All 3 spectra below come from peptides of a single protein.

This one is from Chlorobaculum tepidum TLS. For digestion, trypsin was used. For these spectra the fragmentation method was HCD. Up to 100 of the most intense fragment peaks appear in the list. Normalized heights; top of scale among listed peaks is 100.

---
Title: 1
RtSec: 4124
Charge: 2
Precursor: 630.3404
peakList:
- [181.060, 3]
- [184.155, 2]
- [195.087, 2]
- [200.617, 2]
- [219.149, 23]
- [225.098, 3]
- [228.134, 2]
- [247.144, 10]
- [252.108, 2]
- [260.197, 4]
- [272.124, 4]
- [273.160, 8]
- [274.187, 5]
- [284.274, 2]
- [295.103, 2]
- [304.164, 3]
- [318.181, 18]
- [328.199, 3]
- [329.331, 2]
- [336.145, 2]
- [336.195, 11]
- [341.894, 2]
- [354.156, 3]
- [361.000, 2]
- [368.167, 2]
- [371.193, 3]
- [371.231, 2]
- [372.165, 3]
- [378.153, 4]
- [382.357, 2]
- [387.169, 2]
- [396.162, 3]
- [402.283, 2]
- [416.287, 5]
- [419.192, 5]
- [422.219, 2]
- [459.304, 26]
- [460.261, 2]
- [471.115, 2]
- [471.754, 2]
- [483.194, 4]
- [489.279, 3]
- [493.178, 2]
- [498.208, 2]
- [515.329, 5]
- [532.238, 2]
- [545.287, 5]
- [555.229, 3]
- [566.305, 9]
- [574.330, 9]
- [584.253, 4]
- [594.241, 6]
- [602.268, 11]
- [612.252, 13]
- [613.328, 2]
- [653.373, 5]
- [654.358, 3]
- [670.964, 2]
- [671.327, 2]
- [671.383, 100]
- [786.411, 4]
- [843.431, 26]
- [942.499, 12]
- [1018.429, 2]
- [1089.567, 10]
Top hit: AVFVGDPN[Deamidated]GKVR
Chance of being right: 99%
Fragment matches:
int. VF-CO 219.149
int. VF 247.144
int. VGD 272.124
y2 274.187
int. FVG 304.164
b3 318.181
y6^2+ 336.195
y3 402.283
int. FVGD 419.192
y8^2+ 422.219
y4 459.304
y9^2+ 471.754
y10^2+ 545.287
y5 574.330
y6-NH3 654.358
y6 671.383
y7 786.411
y8 843.431
y9 942.499
y10 1089.567

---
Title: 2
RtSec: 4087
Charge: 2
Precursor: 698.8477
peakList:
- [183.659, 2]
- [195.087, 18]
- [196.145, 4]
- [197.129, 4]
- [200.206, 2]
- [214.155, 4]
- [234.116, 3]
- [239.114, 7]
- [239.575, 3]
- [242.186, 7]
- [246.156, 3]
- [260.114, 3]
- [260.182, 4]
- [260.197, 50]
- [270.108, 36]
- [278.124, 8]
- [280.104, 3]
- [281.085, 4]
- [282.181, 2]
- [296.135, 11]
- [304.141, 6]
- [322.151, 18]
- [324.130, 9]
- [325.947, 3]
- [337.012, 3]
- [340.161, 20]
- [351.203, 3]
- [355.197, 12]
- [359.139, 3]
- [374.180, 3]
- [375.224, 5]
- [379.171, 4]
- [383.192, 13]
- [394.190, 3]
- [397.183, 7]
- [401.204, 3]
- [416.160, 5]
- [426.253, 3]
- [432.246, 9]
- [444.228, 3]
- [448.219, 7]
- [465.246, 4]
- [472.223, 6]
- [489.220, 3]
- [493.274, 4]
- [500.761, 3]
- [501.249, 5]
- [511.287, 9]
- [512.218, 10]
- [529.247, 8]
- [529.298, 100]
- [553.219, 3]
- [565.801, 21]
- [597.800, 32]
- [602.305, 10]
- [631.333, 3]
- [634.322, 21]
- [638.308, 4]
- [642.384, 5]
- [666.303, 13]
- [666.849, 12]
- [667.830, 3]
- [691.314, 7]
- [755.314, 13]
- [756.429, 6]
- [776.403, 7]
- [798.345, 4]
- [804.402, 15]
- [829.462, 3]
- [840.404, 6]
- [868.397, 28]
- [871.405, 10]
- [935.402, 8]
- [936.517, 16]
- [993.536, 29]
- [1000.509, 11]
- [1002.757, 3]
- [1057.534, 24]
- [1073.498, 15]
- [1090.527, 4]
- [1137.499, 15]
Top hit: TTHGPM[Oxidation]NIPGDLK
Chance of being right: 98%
Fragment matches:
int. HG 195.087
int. TH 239.114
y2-H2O 242.186
y2 260.197
int. PGD 270.108
int. THG-H2O 278.124
int. THG 296.135
b3-H2O 322.151
b3 340.161
int. PM[Oxidation]N 359.139
y3 375.224
b4-H2O 379.171
int. IPGD 383.192
b4 397.183
int. GPM[Oxidation]N 416.160
y4 432.246
int. PM[Oxidation]NI 472.223
y9^2+ 500.761
y5-H2O 511.287
y5 529.298
y11-CH4SO^2+ 565.801
y11^2+ 597.800
y6 642.384
p-CH4SO^2+ 666.849
b7-CH4SO 691.314
b7 755.314
y7 756.429
b8-CH4SO 804.402
a8 840.404
b8 868.397
y9-CH4SO 936.517
y10-CH4SO 993.536
y9 1000.509
y10 1057.534
b11-CH4SO 1073.498
b11 1137.499

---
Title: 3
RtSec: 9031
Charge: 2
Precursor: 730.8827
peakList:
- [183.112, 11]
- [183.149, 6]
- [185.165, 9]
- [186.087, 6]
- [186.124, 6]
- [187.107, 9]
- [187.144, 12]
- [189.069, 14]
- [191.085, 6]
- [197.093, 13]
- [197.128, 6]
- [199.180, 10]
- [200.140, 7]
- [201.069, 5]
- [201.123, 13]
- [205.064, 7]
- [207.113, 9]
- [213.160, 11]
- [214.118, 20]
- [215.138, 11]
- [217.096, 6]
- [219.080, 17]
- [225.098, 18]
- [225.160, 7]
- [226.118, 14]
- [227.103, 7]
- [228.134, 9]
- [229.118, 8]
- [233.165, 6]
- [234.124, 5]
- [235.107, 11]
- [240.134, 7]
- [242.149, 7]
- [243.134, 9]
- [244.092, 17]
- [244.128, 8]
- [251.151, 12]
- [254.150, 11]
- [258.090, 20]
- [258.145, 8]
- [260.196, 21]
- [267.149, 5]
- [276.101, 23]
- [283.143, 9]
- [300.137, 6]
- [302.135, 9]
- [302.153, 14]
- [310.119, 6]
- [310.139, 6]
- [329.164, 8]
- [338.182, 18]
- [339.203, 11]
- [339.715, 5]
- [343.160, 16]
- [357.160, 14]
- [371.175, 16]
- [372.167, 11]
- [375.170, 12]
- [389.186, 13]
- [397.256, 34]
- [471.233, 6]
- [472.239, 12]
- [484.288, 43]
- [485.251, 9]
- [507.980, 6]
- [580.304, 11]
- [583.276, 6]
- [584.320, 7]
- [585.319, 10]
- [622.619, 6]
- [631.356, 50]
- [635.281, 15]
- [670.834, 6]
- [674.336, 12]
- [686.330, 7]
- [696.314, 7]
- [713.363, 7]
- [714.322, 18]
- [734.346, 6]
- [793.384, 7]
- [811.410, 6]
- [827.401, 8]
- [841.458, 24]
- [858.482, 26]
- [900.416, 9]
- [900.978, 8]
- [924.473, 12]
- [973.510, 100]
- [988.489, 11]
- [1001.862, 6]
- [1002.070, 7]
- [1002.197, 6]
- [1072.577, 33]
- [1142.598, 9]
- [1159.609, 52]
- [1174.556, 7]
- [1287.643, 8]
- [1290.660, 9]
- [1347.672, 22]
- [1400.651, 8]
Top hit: IGMSVDQVFSHIK
Chance of being right: 99%
Fragment matches:
int. GMS-H2O 258.090
y2 260.196
int. GMS 276.101
int. SVD 302.135
b3 302.153
int. SHI 338.182
int. VDQ 343.160
b4-H2O 371.175
int. FSH 372.167
int. GMSV 375.170
b4 389.186
y3 397.256
int. VFSH 471.233
y4 484.288
int. FSHI 485.251
y10^2+ 580.304
y5 631.356
y12^2+ 674.336
y7-NH3 841.458
y7 858.482
y8 973.510
y9 1072.577
y10 1159.609
y11 1290.660
y12 1347.672

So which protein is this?
Peroxiredoxin (CT1747, Q8KBN8).

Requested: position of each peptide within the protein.
TTHGPMNIPGDLK (15-27), IGMSVDQVFSHIK (66-78), AVFVGDPNGKVR (120-131).

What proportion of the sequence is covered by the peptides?
18% of the sequence (38 out of 211 residues).